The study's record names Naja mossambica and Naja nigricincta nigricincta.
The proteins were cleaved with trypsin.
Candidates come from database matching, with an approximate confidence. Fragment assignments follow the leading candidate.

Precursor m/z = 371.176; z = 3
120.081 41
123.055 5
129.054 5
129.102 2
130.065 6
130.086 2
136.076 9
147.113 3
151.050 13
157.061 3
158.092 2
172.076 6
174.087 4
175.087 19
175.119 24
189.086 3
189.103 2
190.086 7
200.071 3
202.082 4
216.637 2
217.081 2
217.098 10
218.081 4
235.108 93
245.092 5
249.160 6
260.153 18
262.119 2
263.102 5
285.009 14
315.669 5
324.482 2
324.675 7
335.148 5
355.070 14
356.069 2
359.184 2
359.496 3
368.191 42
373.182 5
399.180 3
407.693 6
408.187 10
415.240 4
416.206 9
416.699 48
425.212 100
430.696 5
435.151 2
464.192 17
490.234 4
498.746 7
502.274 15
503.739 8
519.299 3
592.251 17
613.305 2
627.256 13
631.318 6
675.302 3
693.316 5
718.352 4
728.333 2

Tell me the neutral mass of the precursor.
Result 1110.506 Da; calc: (m/z − 1.00728) × 3.

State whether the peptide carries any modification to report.
No modifications to list.

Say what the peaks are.
* 175.12 = y1 +R
* 216.64 = y3^2 +TR
* 519.30 = y4 +S
* 260.15 = y4^2
* 324.68 = y5^2 +E
* 368.19 = y6^2 +S
* 425.21 = y7^2 +N
* 498.75 = y8^2 +F
* 263.10 = b2 +DF
* 158.09 = y1-NH3
* 415.24 = y3-NH3
* 502.27 = y4-NH3
* 631.32 = y5-NH3
* 315.67 = y5-H2O^2
* 718.35 = y6-NH3
* 359.18 = y6-H2O^2
* 416.21 = y7-H2O^2
* 416.70 = y7-NH3^2
* 490.23 = y8-NH3^2
* 245.09 = b2-H2O
* 235.11 = a2
* 174.09 = int(NS-CO)
* 189.09 = int(ST)
* 202.08 = int(NS)
* 217.08 = int(SE)
* 262.12 = int(FN)
* 120.08 = Imm-F

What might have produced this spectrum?
DFNSESTRR 99%

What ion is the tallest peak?
m/z 425.212 = y7^2; the last 7 residues (NSESTRR), charge 2+.

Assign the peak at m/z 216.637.
What appears at m/z 216.637 is y3^2, namely the last 3 residues (TRR), charge 2+.

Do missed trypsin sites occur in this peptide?
No cut occurred after R8, so the count is 1.